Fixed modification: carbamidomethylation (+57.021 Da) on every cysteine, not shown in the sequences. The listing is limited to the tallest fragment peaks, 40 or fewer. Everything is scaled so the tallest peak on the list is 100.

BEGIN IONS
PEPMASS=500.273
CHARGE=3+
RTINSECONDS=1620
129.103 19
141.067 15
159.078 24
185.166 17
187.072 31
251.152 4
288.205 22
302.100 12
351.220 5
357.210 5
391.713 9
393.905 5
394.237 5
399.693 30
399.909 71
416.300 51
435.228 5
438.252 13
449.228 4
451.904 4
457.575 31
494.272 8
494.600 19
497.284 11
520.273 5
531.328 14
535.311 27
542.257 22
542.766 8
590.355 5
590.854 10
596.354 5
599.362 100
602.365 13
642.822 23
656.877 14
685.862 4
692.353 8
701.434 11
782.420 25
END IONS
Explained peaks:
129.103  y1-18
159.078  a2
187.072  b2
302.100  b3
351.220  y6^2
399.693  b7^2
399.909  y10^3
416.300  y3
438.252  y11^3
449.228  b8^2
494.272  parent-18^3
494.600  parent-17^3
497.284  int. DPRK
531.328  y4
542.257  b10^2
590.355  y10-18^2
596.354  int. PRKDV
599.362  y10^2
602.365  y5
656.877  y11^2
701.434  y6
Peptide: GEDPRKDVADIRK (secure, 99%)
Monoisotopic mass: 1497.7900 Da
Bonds covered: 6 of 12
Source protein: tRNA wybutosine-synthesizing protein 5 (TYW5, A2RUC4)
Position in protein: 111-123
Protein's organism: Homo sapiens
Observed mass: 1497.797 Da

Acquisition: Source species: Homo sapiens. The technique used to fragment the peptides was HCD.